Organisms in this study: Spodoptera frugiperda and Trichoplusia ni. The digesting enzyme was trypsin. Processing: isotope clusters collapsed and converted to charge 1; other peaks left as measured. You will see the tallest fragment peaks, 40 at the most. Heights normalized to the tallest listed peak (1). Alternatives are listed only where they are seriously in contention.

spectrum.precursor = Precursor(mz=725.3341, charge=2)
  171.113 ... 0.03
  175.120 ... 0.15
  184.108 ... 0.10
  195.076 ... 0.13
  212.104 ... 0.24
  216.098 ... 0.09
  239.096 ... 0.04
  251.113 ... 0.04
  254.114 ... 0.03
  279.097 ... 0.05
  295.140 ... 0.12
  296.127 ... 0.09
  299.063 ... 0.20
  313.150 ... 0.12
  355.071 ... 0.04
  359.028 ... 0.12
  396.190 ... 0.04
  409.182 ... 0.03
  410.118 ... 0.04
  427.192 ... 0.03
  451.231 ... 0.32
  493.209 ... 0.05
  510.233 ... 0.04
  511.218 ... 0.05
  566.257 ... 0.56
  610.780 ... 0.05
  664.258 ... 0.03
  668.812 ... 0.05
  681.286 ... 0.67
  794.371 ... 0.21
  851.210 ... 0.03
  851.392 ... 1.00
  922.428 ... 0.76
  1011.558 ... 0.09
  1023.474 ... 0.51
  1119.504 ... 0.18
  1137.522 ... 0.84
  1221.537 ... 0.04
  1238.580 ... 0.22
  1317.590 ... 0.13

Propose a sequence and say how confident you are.
NPTNTAGLN(deam)DFER, 0.99

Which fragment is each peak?
851.392 = y7+ | 1137.522 = y10+ | 922.428 = y8+ | 681.286 = y5+ | 566.257 = y4+ | 1023.474 = y9+ | 451.231 = y3+ | 212.104 = b2+ | 1238.580 = y11+ | 794.371 = y6+ | 1119.504 = y10-H2O+ | 175.120 = y1+ | 195.076 = b2-NH3+ | 295.140 = b3-H2O+ | 313.150 = b3+ | 184.108 = a2+ | 216.098 = int. TN | 296.127 = b3-NH3+ | 610.780 = y11-H2O++ | 511.218 = b5-NH3+ | 1221.537 = y11-NH3+ | 510.233 = b5-H2O+ | 664.258 = y5-NH3+ | 171.113 = int. GL | 427.192 = b4+ | 409.182 = b4-H2O+

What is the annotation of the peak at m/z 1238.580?
The peak at m/z 1238.580 is y11+: the last 11 residues (TNTAGLNDFER), charge 1+.